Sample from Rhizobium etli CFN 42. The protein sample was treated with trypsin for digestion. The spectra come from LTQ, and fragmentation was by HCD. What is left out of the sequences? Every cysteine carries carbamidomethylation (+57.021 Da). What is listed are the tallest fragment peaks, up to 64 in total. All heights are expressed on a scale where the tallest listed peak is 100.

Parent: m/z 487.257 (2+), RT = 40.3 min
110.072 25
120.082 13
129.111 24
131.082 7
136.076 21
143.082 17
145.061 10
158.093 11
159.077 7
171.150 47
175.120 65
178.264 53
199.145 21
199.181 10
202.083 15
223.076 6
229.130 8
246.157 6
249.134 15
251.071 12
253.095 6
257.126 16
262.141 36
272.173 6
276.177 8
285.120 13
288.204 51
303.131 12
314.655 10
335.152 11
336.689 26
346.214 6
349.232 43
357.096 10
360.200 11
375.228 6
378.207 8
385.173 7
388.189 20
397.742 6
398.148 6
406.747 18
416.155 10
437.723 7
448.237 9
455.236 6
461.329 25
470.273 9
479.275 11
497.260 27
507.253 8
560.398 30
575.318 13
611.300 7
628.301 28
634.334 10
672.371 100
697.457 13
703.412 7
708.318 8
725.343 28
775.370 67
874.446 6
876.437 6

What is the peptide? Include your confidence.
- VVFMHQGR: 99%

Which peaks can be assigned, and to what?
110.072 -> immonium H | 120.082 -> immonium F | 158.093 -> y1-NH3 | 171.150 -> a2 | 175.120 -> y1 | 199.145 -> b2 | 249.134 -> y4++ | 314.655 -> y5++ | 346.214 -> b3 | 360.200 -> y3 | 388.189 -> y6++ | 437.723 -> y7++ | 497.260 -> y4 | 628.301 -> y5 | 725.343 -> b6-NH3 | 775.370 -> y6 | 874.446 -> y7

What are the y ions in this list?
y1, y3, y4, y5, y6 and y7.

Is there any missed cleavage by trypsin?
No missed sites.

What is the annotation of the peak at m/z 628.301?
The peak at m/z 628.301 is the ion y5, which here means the last 5 residues (MHQGR), charge 1+.

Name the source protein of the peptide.
Probable amino acid ABC transporter, ATP-binding protein (RHE_PF00159, Q2JZD6), residues 208 to 215.